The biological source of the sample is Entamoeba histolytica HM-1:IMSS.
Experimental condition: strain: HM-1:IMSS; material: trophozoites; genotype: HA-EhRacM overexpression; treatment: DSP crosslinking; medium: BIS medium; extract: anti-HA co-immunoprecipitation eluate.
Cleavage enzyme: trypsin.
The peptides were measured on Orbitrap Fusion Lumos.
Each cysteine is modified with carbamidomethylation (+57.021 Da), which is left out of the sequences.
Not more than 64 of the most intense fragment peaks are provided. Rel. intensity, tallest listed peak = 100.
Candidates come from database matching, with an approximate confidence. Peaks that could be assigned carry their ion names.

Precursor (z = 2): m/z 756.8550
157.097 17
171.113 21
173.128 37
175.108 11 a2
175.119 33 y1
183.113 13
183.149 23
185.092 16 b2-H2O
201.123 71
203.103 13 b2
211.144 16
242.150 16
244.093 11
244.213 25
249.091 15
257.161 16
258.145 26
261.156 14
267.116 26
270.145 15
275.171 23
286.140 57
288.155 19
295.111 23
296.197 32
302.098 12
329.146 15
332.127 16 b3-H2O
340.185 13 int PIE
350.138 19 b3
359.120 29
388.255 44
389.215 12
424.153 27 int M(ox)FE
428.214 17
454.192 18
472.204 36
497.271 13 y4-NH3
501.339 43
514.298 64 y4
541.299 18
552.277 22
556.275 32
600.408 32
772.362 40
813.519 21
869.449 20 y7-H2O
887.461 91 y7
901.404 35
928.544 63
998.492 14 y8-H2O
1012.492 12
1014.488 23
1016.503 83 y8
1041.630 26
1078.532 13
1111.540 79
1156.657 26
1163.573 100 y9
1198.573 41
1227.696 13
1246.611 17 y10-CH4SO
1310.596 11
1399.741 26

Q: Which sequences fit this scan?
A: {"TTM(ox)FEEPFPIER": "99%"}
Likely also present: IGDADIDNVVILQK, 2+, precursor 756.92. Ions: b2 171.113, y2 275.171, b3 286.140, y3 388.255, b5 472.204, y4 501.339, y5 600.408, y7 813.519, y8 928.544, b10 1012.492, y9 1041.630, y10 1156.657, y11 1227.696, y13 1399.741